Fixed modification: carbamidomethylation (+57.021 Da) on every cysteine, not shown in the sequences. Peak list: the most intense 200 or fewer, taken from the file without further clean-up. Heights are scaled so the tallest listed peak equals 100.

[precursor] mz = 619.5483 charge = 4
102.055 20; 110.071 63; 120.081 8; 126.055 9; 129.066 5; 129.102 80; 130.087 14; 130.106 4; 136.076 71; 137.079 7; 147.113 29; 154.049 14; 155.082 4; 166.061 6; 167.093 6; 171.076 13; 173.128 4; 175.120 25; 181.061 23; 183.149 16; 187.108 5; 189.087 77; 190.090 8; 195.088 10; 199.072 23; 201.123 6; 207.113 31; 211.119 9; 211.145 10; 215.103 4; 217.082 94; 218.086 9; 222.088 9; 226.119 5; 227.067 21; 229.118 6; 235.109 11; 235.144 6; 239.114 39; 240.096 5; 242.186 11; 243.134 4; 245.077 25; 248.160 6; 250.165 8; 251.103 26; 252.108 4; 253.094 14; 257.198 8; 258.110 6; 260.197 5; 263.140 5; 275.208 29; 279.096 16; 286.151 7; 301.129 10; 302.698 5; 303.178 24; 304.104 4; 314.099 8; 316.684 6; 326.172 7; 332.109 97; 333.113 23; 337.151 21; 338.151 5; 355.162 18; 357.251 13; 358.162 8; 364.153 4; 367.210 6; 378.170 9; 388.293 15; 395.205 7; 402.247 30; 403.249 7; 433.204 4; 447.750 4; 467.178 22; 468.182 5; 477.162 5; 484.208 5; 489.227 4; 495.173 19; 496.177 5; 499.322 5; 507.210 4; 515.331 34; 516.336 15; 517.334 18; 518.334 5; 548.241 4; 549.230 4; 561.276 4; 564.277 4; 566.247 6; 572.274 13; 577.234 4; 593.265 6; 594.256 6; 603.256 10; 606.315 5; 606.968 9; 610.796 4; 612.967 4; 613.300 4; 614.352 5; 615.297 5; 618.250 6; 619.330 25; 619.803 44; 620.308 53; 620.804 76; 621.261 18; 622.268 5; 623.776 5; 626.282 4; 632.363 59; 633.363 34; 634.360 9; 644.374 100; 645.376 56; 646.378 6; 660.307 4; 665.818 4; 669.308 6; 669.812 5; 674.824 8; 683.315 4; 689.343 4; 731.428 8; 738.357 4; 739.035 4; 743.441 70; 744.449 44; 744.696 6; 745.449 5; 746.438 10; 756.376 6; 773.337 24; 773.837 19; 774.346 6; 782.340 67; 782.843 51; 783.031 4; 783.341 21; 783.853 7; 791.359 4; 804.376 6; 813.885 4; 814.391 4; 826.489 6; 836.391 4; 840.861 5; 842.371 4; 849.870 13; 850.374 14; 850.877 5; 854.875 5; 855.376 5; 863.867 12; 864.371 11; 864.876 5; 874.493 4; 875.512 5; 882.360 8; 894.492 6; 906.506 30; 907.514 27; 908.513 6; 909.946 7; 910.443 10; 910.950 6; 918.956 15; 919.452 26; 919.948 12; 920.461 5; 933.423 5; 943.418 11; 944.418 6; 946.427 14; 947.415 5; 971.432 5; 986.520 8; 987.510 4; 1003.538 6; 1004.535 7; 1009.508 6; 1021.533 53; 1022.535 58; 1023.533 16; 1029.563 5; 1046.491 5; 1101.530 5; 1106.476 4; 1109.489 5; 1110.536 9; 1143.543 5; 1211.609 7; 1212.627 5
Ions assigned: a1 (102.055), imm(H) (110.071), y1-H2O (129.102), y1-NH3 (130.087), y1-H2O isotope (130.106), imm(Y) (136.076), imm(Y) isotope (137.079), y1 (147.113), a2 (217.082), a2 isotope (218.086), b2-H2O (227.067), b2 (245.077), y4-H2O++ (250.165), y2-H2O (257.198), y2 (275.208), y5++ (316.684), internal PID (326.172), internal DEI (358.162), y3 (388.293), internal GVTH (395.205), y7++ (447.750), b5-H2O (484.208), y4-H2O (499.322), internal YVDE (507.210), y4 (517.334), y4 isotope (518.334), y10++ (606.315), y15+++ (612.967), y15+++ isotope (613.300), y5-H2O (614.352), parent-NH3++++ (615.297), b6-H2O (621.261), b6-H2O isotope (622.268), b11-H2O++ (623.776), y5 (632.363), y5 isotope (633.363), y5 2nd isotope (634.360), b12++ (683.315), y6 (731.428), y12++ (756.376), b14-H2O++ (782.340), b14-H2O++ isotope (782.843), b14-H2O++ 2nd isotope (783.341), y13++ (813.885), y13++ isotope (814.391), b15-H2O++ (863.867), b15-H2O++ isotope (864.371), b15-H2O++ 2nd isotope (864.876), y7 (894.492), y15-H2O++ (909.946), y15-NH3++ (910.443), y15-NH3++ isotope (910.950), y15++ (918.956), y15++ isotope (919.452), y15++ 2nd isotope (919.948), b9-H2O (946.427), b9-NH3 (947.415), b10-H2O (1109.489), y10 (1211.609)
Possible peptides: {"EN[Deamidated]GVTHPIDYHTTDYVDEIKK": "98%"}
PTMs: deamidation on N2; Molecular formula: C109H163N27O39; Explained intensity: 34%; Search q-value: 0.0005; Residues whose order the peaks leave open: E1-N2, G3-H6, P7-I8, Y10-H11, T13-D14

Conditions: The study's record names Homo sapiens and Mus musculus. SDC lysis, single-step reduction/alkylation, tryptic digestion (iST); phosphopeptides enriched with TiO2 (EasyPhos); single-run LC-MS/MS without prefractionation on Q Exactive. Conditions of this sample: material: pancreatic islets. For digestion, trypsin was used. Instrument = Q Exactive; fragmentation = HCD.